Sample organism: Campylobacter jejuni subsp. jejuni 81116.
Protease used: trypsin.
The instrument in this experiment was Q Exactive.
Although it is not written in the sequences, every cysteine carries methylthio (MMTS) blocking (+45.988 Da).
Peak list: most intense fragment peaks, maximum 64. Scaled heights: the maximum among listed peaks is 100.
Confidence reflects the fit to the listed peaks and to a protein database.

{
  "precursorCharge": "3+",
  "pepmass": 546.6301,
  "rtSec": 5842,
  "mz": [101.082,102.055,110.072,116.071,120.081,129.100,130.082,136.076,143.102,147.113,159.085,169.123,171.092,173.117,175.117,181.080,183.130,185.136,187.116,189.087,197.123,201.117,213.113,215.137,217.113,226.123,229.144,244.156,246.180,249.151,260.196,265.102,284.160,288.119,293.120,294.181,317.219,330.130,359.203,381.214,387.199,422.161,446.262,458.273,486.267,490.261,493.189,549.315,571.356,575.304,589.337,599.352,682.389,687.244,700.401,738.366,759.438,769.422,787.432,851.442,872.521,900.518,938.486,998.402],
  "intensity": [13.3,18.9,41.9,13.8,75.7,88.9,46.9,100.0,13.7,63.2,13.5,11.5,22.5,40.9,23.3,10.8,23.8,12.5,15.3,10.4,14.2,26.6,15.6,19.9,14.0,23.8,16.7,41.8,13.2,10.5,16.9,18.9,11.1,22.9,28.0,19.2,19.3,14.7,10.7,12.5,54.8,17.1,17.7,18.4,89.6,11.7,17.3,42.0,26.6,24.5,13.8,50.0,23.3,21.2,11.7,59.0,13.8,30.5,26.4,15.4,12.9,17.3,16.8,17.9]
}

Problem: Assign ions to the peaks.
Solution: y1 147.113, y2 246.180, y3 317.219, y4 446.262, y5 575.304, y6 738.366, y8 938.486, b3 387.199, b4 486.267, b5 599.352, b6 700.401, b7 787.432, b8 900.518, b6-H2O 682.389, b7-H2O 769.422, a3 359.203, a4 458.273, a5 571.356, a7 759.438, a8 872.521, internal EEA 330.130, imm. E 102.055, imm. Y 136.076

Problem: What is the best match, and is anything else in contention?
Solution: RTEVLTSLYEEAVK
Est. probability: 99%

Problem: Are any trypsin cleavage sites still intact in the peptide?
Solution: Missed sites: 1, after R1.

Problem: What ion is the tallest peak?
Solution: That peak, m/z 136.076, is imm. Y: the immonium ion of tyrosine.

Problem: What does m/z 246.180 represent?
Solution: The signal at m/z 246.180 is annotated y2: the last 2 residues (VK), charge 1+.

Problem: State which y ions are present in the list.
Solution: y1, y2, y3, y4, y5, y6 and y8.